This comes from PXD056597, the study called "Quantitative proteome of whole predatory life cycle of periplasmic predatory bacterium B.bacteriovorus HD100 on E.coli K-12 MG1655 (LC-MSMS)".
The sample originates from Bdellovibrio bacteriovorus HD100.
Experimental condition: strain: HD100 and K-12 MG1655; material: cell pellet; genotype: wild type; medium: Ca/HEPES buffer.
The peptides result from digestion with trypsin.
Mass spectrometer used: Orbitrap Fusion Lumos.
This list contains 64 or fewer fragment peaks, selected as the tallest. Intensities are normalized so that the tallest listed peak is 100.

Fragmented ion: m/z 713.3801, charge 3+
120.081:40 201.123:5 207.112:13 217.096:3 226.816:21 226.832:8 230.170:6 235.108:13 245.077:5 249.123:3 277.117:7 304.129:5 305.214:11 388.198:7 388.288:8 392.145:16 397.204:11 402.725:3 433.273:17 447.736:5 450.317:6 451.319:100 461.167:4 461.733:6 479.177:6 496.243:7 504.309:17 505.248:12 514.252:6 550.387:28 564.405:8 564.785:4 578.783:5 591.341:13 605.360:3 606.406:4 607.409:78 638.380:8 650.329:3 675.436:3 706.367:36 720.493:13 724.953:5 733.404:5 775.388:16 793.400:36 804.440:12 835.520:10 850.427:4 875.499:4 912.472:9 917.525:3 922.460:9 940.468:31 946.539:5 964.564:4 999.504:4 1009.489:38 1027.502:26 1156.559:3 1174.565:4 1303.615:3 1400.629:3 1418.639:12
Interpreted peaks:
451.319  y1 +K(tmtpro)
550.387  y2 +V
607.409  y3 +G
720.493  y4 +L
835.520  y5 +D
964.564  y6 +E
433.273  b1 +(tmtpro)-Q
504.309  b2 +A
591.341  b3 +S
706.367  b4 +D
793.400  b5 +S
940.468  b6 +F
1027.502  b7 +S
1174.565  b8 +F
1303.615  b9 +E
1418.639  b10 +D
775.388  b5-H2O
922.460  b6-H2O
1009.489  b7-H2O
1156.559  b8-H2O
1400.629  b10-H2O
912.472  a6
999.504  a7
207.112  internal-SF-CO
217.096  internal-SF-H2O
235.108  internal-SF
245.077  internal-ED
249.123  internal-FE-CO
277.117  internal-FE
392.145  internal-FED
479.177  internal-SFED
120.081  imm(F)
305.214  whole tag
Peptide: (tmtpro)-QASDSFSFEDLGVK(tmtpro) (high)
Theoretical neutral mass: 2137.1188 Da | Precursor mass error: -0.2 ppm | Share of listed intensity explained: 76% | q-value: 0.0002 | Residues whose order the peaks leave open: none